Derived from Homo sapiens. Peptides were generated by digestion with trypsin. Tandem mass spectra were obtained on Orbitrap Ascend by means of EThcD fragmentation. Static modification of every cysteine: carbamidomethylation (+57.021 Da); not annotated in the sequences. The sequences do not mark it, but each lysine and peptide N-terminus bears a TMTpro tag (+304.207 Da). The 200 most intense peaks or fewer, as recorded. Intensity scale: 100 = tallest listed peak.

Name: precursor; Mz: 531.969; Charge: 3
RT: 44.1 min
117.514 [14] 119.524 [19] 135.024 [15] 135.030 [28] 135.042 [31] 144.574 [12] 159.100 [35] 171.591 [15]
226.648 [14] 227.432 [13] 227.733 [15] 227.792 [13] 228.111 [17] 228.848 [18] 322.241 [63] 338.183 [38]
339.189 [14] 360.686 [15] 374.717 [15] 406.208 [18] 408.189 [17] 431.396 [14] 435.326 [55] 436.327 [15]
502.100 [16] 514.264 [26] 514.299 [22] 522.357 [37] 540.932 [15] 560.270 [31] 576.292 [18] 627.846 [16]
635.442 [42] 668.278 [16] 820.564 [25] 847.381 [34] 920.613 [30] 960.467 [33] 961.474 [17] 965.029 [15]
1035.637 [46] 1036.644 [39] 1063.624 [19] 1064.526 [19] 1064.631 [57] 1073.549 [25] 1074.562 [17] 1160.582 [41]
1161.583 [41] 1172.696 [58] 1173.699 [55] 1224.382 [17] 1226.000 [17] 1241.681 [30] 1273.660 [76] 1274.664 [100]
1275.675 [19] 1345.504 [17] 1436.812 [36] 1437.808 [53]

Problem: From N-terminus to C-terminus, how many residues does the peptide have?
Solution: Number of residues: 11.

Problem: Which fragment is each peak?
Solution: 338.183 [y2] | 576.292 [y4] | 159.100 [z1] | 560.270 [z4] | 847.381 [z7] | 960.467 [z8] | 1073.549 [z9] | 1160.582 [z10] | 435.326 [c1] | 522.357 [c2] | 635.442 [c3] | 920.613 [c6] | 1035.637 [c7] | 1172.696 [c8] | 1436.812 [c10] | 961.474 [z8+H] | 1074.562 [z9+H] | 1161.583 [z10+H] | 339.189 [y2 M+1] | 436.327 [c1 M+1] | 1036.644 [c7 M+1] | 1173.699 [c8 M+1] | 1437.808 [c10 M+1]

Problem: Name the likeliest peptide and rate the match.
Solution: LSIIATDHTYR (confidence 0.99)